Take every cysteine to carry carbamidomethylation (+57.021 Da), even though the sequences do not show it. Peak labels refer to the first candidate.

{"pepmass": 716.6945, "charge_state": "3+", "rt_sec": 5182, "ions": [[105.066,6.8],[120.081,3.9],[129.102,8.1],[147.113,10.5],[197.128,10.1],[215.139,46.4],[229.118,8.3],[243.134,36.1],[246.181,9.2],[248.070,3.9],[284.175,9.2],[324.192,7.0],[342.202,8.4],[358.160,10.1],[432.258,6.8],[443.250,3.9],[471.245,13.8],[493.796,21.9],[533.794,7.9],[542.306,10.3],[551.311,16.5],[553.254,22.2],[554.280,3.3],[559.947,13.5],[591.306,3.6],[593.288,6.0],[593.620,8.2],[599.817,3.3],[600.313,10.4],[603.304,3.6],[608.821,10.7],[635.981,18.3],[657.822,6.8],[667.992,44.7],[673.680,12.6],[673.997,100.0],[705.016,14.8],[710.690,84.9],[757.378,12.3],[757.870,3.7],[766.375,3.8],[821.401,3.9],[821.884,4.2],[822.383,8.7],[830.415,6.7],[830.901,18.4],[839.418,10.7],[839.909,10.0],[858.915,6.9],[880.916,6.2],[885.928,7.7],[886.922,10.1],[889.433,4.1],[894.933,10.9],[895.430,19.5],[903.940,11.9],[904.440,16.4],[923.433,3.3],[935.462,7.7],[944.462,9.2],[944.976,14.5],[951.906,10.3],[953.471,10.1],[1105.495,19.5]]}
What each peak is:
| m/z | ion |
|---|---|
| 147.113 | y(1) +K |
| 432.258 | y(3) +ER |
| 493.796 | y(7)++ |
| 551.311 | y(8)++ +D |
| 608.821 | y(9)++ +D |
| 839.418 | y(13)++ |
| 903.940 | y(14)++ +E |
| 953.471 | y(15)++ +V |
| 635.981 | y(15)+++ |
| 673.680 | y(16)+++ +L |
| 243.134 | b(2) +EL |
| 342.202 | b(3) +V |
| 471.245 | b(4) +E |
| 858.915 | b(14)++ |
| 923.433 | b(15)++ +E |
| 129.102 | y(1)-H2O |
| 542.306 | y(8)-H2O++ |
| 599.817 | y(9)-H2O++ |
| 657.822 | y(10)-NH3++ |
| 757.378 | y(12)-NH3++ |
| 830.415 | y(13)-H2O++ |
| 830.901 | y(13)-NH3++ |
| 894.933 | y(14)-H2O++ |
| 895.430 | y(14)-NH3++ |
| 944.462 | y(15)-H2O++ |
| 324.192 | b(3)-H2O |
| 215.139 | a(2) |
| 443.250 | a(4) |
| 710.690 | prec-H2O+++ |
| 229.118 | int VE |
| 120.081 | F immonium |
| 904.440 | y(14)++ iso1 |
Putative peptide: ELVEFAQDDDRLREERK 99%
Modified residues: none
Molecular formula: C90H146N28O33
Explained intensity: 54%
Protein: Clathrin interactor 1 (CLINT1, Q14677)
Order taken from the database: F5-D8, R11-E14

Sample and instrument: Sample from Homo sapiens. Conditions of this sample: material: colorectal tissue, microdissected cells (FFPE); clinical group: adenoma. Proteolysis: trypsin. Fragmentation by HCD.